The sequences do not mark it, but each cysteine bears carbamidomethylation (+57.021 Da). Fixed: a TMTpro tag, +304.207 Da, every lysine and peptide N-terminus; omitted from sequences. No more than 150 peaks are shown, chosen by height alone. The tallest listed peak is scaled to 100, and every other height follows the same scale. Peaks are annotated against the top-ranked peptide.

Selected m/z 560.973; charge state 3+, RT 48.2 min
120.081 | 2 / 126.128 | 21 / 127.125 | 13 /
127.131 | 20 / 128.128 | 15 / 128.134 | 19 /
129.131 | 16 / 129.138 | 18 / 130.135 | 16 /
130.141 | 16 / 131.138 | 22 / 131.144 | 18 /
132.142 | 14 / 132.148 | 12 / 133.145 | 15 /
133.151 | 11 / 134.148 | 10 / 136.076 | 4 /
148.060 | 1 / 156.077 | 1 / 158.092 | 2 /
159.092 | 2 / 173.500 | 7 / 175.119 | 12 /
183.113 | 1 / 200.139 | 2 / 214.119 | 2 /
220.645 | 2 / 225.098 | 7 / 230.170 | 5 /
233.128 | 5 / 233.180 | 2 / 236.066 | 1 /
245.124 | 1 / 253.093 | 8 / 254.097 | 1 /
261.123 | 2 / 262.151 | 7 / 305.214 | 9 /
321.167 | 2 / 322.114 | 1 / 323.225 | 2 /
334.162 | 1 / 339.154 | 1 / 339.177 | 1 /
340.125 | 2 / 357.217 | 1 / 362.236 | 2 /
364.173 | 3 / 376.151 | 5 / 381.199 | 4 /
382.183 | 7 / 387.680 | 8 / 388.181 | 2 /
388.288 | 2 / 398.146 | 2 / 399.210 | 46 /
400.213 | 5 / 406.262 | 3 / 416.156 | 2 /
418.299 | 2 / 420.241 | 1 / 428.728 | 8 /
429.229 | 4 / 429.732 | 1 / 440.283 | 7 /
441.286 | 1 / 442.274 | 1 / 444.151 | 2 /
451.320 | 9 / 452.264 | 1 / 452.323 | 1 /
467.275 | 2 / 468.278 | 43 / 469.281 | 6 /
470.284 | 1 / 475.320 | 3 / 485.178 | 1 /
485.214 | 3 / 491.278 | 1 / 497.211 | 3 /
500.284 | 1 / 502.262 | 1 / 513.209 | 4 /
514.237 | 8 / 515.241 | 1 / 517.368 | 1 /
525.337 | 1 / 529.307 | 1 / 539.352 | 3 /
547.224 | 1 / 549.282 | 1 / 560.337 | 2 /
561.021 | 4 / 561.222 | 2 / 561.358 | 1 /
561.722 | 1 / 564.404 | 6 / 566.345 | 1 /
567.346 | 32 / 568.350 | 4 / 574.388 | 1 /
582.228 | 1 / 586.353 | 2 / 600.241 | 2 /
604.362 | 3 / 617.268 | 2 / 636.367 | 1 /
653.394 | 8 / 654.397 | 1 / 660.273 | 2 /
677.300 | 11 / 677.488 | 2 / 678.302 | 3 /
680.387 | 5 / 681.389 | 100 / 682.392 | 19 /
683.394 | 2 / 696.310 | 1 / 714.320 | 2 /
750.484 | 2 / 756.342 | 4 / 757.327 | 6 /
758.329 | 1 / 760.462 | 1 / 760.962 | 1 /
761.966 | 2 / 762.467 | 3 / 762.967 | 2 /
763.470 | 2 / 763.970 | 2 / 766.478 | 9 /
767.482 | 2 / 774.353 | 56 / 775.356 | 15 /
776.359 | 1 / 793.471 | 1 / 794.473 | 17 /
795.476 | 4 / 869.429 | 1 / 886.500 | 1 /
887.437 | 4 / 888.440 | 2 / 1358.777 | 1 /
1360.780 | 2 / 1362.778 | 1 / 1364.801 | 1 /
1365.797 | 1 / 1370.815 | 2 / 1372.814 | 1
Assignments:
175.12,y1+
262.15,y2+
399.21,y3+
514.24,y4+
677.30,y5+
339.15,y5++
774.35,y6+
387.68,y6++
887.44,y7+
468.28,b1+
567.35,b2+
681.39,b3+
794.47,b4+
158.09,y1-NH3+
245.12,y2-NH3+
381.20,y3-H2O+
382.18,y3-NH3+
497.21,y4-NH3+
660.27,y5-NH3+
756.34,y6-H2O+
757.33,y6-NH3+
869.43,y7-H2O+
440.28,a1+
539.35,a2+
653.39,a3+
766.48,a4+
214.12,int VN
225.10,int HS
233.13,int PY-CO
253.09,int DH
261.12,int PY
322.11,int DHS-H2O
340.13,int DHS
376.15,int PYD
416.16,int YDH
513.21,int PYDH
600.24,int PYDHS
136.08,immonium Y
305.21,intact tag
126.13,reporter
127.13,reporter
127.13,reporter
128.13,reporter
128.13,reporter
129.13,reporter
129.14,reporter
130.14,reporter
130.14,reporter
131.14,reporter
131.14,reporter
132.14,reporter
132.15,reporter
133.15,reporter
133.15,reporter
134.15,reporter
254.10,int DH isotope
388.18,y6++ isotope
400.21,y3+ isotope
441.29,a1+ isotope
469.28,b1+ isotope
470.28,b1+ 2nd isotope
515.24,y4+ isotope
568.35,b2+ isotope
654.40,a3+ isotope
678.30,y5+ isotope
682.39,b3+ isotope
683.39,b3+ 2nd isotope
758.33,y6-NH3+ isotope
767.48,a4+ isotope
775.36,y6+ isotope
776.36,y6+ 2nd isotope
795.48,b4+ isotope
888.44,y7+ isotope
Peptide call: YVNILPYDHSR
Est. probability: 60%
Close rivals: YVNLLPYDHSR, probability 40%
I/L variants: identical fragment masses.
Precursor neutral mass: 1679.897 Da

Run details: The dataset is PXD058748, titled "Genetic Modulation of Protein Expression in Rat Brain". This sample is of Rattus norvegicus origin. Sample details: material: whole brain. Proteolytic enzyme: trypsin. Fragmentation was carried out by HCD, with Orbitrap Fusion as the instrument.